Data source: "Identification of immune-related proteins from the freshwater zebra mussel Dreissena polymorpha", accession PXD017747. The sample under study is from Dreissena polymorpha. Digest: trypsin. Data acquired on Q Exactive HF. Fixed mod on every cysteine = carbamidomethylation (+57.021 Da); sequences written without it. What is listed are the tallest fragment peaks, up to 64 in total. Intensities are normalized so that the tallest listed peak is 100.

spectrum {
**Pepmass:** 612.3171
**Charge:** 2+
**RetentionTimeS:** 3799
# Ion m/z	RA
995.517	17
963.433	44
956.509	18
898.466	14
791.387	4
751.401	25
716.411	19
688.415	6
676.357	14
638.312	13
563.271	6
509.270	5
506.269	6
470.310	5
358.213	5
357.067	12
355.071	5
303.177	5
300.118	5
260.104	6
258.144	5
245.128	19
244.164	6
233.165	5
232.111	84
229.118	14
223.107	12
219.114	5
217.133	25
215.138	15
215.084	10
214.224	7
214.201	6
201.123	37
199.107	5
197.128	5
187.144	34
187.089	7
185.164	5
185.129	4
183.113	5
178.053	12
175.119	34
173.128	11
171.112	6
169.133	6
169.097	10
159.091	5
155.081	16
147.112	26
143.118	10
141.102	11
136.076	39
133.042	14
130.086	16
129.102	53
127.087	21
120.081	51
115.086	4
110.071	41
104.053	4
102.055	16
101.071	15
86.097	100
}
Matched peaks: 147.112: y1, 509.270: y4, 638.312: y5, 751.401: y6, 898.466: y7, 995.517: y8, 229.118: b2, 129.102: y1-H2O, 130.086: y1-NH3, 258.144: y2-NH3, 201.123: a2, 358.213: int(PFI), 86.097: imm L/I, 101.071: imm Q, 102.055: imm E, 120.081: imm F
Shortlist:
1) VEPFIEFSQK | 99%
Molecular formula: C58H86N12O17
Precursor mass error: -3.1 ppm
Matched intensity: 38%
Backbone bonds with an ion: 6 of 9
From protein: Hikeshi-like domain-containing protein (DPMN_010072, A0A9D4N0U7)
Location: 139-148
Stretches of unproven order: V1-E2, F7-Q9
Apparently also in the isolation window: CVGDDIAWMR [z=2] - 175.119: y1, 260.104: b2, 563.271: y4, 676.357: y5, 791.387: y6, 963.433: y8